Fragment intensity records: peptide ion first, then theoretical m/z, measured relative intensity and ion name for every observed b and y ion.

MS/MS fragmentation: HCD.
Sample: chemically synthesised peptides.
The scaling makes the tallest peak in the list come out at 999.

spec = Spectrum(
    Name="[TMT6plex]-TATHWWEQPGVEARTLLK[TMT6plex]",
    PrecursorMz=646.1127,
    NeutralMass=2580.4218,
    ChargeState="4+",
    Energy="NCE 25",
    mz=[320.684, 376.276, 413.724, 438.277, 465.819, 480.963, 489.360, 503.303, 506.764, 530.340, 571.285, 586.003, 608.385, 626.986, 635.314, 640.362, 648.030, 656.911, 683.841, 693.716, 698.364, 703.492, 720.940, 761.886, 785.462, 826.407, 878.501, 971.541, 1012.520, 1141.563, 1269.621],
    intensity=[200, 60, 470, 50, 240, 10, 30, 50, 260, 30, 320, 20, 70, 20, 559, 410, 160, 999, 10, 10, 10, 10, 340, 10, 589, 160, 519, 90, 20, 30, 20],
    annotation=["b4++", "y1", "b5++", "y10+++", "y6++", "y11+++", "y2", "b3", "b6++", "y7++", "b7++", "y13+++", "y9++", "b14+++", "b8++", "b4", "y14+++", "y10++", "b9++", "y15+++", "b16+++", "y4", "y11++", "b11++", "y12++", "b12++", "y13++", "y14++", "b6", "b7", "b8"]
)

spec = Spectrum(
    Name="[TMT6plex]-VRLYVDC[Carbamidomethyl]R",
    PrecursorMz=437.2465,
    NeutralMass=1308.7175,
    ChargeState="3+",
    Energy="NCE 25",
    mz=[175.119, 243.174, 275.126, 299.716, 329.239, 335.150, 381.247, 430.781, 450.177, 488.295, 549.245, 568.310, 712.308, 825.392],
    intensity=[90, 90, 20, 10, 10, 529, 30, 50, 140, 999, 120, 100, 50, 30],
    annotation=["y1", "b2++", "y4++", "b3++", "b1", "y2", "b4++", "b5++", "y3", "b6++", "y4", "b7++", "y5", "y6"]
)

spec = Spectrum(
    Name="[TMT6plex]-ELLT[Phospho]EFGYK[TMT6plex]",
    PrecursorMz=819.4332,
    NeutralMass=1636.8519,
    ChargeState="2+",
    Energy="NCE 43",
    mz=[359.213, 376.276, 472.297, 539.339, 585.381, 596.361, 743.429, 872.472],
    intensity=[999, 500, 559, 130, 180, 250, 180, 80],
    annotation=["b1", "y1", "b2", "y2", "b3", "y3", "y4", "y5"]
)

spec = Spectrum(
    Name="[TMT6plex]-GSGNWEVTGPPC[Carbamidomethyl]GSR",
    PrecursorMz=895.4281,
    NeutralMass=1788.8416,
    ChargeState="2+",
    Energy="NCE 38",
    mz=[175.119, 262.151, 287.192, 319.172, 374.224, 431.245, 479.203, 545.288, 576.256, 673.309, 730.330, 731.367, 831.378, 860.410, 930.446, 959.478, 1059.489, 1060.526, 1117.548, 1245.568, 1359.611, 1416.632, 1503.665, 1615.737],
    intensity=[410, 70, 350, 180, 260, 200, 60, 699, 130, 430, 460, 440, 390, 999, 370, 320, 200, 230, 260, 90, 30, 70, 50, 60],
    annotation=["y1", "y2", "b1", "y3", "b2", "b3", "y4", "b4", "y5", "y6", "y7", "b5", "y8", "b6", "y9", "b7", "y10", "b8", "b9", "y11", "y12", "y13", "y14", "b14"]
)

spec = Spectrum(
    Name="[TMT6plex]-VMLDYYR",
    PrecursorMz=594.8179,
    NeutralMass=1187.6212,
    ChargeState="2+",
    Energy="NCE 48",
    mz=[175.119, 329.239, 338.182, 460.279, 501.246, 573.363, 616.273, 688.390, 729.357, 851.453, 860.397],
    intensity=[999, 649, 140, 549, 659, 200, 50, 859, 30, 20, 50],
    annotation=["y1", "b1", "y2", "b2", "y3", "b3", "y4", "b4", "y5", "b5", "y6"]
)

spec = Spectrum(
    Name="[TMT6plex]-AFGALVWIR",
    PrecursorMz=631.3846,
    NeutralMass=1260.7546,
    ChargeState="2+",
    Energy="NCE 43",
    mz=[175.119, 288.203, 301.207, 448.276, 474.282, 505.297, 573.351, 576.334, 686.435, 689.418, 757.472, 788.487, 814.493, 961.562, 974.566],
    intensity=[999, 120, 430, 140, 110, 260, 70, 869, 40, 909, 20, 450, 100, 120, 30],
    annotation=["y1", "y2", "b1", "b2", "y3", "b3", "y4", "b4", "y5", "b5", "y6", "b6", "y7", "y8", "b7"]
)

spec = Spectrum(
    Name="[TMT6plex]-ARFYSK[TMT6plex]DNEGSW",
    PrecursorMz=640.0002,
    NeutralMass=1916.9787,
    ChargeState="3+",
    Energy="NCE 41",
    mz=[205.097, 229.158, 292.129, 301.207, 427.740, 457.308, 604.377, 606.369, 663.882, 720.904, 767.440, 785.425, 813.936, 854.472, 1314.616],
    intensity=[999, 344, 426, 246, 66, 180, 82, 147, 639, 229, 98, 246, 229, 393, 66],
    annotation=["y1", "b2++", "y2", "b1", "b5++", "b2", "b3", "b6++", "b7++", "b8++", "b4", "b9++", "b10++", "b5", "y9"]
)

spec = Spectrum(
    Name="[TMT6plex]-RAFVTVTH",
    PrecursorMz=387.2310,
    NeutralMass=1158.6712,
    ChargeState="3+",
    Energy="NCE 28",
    mz=[156.077, 193.639, 257.124, 302.692, 352.226, 386.271, 402.750, 452.284, 457.241, 502.808, 556.309, 703.445, 804.493, 903.561],
    intensity=[999, 60, 70, 20, 30, 30, 270, 250, 40, 290, 20, 20, 130, 50],
    annotation=["y1", "b1++", "y2", "b3++", "b4++", "b1", "b5++", "b6++", "y4", "b7++", "y5", "b4", "b5", "b6"]
)

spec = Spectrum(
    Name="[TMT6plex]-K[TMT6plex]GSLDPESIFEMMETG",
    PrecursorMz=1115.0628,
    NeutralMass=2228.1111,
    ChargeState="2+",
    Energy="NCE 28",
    mz=[437.170, 568.211, 587.428, 636.864, 693.406, 766.940, 831.461, 844.322, 896.981, 959.593, 962.502, 1027.023, 1077.547, 1185.688, 1270.533, 1385.804],
    intensity=[42, 42, 53, 74, 255, 298, 935, 42, 797, 999, 330, 531, 213, 64, 128, 74],
    annotation=["y4", "y5", "b1", "b8++", "b9++", "b10++", "b11++", "y7", "b12++", "b5", "b13++", "b14++", "b15++", "b7", "y11", "b9"]
)

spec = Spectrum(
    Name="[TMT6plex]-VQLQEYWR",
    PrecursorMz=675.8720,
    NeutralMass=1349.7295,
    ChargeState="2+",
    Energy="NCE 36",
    mz=[175.119, 329.239, 361.198, 457.297, 524.262, 570.381, 653.304, 698.440, 781.363, 827.482, 894.447, 990.546, 1022.505, 1176.625],
    intensity=[779, 480, 150, 659, 450, 440, 90, 460, 150, 999, 240, 450, 509, 130],
    annotation=["y1", "b1", "y2", "b2", "y3", "b3", "y4", "b4", "y5", "b5", "y6", "b6", "y7", "b7"]
)

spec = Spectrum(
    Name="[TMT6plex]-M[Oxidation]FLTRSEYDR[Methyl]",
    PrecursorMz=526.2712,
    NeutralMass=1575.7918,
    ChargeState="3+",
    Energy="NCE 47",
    mz=[189.135, 304.162, 377.206, 420.204, 467.225, 470.728, 524.274, 527.270, 596.267, 600.804, 683.299],
    intensity=[999, 80, 90, 110, 220, 20, 60, 20, 110, 80, 290],
    annotation=["y1", "y2", "b1", "y6++", "y3", "y7++", "b2", "y8++", "y4", "y9++", "y5"]
)

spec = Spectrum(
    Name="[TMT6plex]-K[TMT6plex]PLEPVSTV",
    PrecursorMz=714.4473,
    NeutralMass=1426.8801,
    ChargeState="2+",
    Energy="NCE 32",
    mz=[118.086, 219.134, 306.166, 463.807, 502.287, 512.334, 561.868, 587.428, 605.384, 631.330, 655.908, 797.565, 841.467, 926.608, 1122.729, 1209.761],
    intensity=[20, 170, 90, 849, 270, 519, 999, 400, 549, 10, 220, 30, 40, 190, 50, 20],
    annotation=["y1", "y2", "y3", "b4++", "y5", "b5++", "b6++", "b1", "b7++", "y6", "b8++", "b3", "y8", "b4", "b6", "b7"]
)

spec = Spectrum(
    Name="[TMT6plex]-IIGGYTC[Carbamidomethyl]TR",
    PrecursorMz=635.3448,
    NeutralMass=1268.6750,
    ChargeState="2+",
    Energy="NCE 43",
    mz=[175.119, 276.167, 343.254, 379.169, 456.338, 513.360, 537.245, 570.381, 733.445, 757.330, 814.351, 834.492, 927.435],
    intensity=[999, 160, 789, 160, 180, 170, 80, 519, 310, 90, 300, 120, 490],
    annotation=["y1", "y2", "b1", "y6++", "b2", "b3", "y4", "b4", "b5", "y6", "y7", "b6", "y8"]
)